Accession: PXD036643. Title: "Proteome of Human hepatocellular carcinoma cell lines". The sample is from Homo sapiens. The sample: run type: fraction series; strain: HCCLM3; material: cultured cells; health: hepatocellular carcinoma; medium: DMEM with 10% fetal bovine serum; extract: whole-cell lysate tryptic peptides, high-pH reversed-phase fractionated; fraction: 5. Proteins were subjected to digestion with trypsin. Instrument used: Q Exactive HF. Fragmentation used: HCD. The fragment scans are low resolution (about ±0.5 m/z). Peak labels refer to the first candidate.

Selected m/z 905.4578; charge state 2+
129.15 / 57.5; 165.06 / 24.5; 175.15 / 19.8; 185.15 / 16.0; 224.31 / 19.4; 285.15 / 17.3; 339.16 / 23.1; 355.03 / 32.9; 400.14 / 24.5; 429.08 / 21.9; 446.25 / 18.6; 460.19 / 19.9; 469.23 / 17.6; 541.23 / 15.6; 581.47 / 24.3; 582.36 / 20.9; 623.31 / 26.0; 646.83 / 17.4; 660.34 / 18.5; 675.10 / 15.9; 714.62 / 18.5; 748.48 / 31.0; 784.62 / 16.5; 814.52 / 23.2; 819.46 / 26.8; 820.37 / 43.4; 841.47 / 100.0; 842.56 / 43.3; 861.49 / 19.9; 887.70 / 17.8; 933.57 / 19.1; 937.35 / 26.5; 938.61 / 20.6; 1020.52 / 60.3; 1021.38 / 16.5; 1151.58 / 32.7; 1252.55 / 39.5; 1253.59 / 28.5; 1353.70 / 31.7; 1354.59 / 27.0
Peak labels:
- 175.15: y1
- 748.48: y7
- 819.46: y8
- 933.57: y9
- 1020.52: y10
- 1151.58: y11
- 1252.55: y12
- 1353.70: y13
- 841.47: y16++
- 675.10: b13++
- 224.31: b2-H2O
- 339.16: b3-NH3
- 541.23: b5-NH3
- 1021.38: y10 isotope
- 1253.59: y12 isotope
- 1354.59: y13 isotope
Hits:
#1 KLNTTTMSNATANSSIR, 99%
PTMs: none | Elemental formula: C72H128N24O28S | Monoisotopic mass: 1808.9051 Da | Bonds covered: 10 of 16 | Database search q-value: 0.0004 | Species: Homo sapiens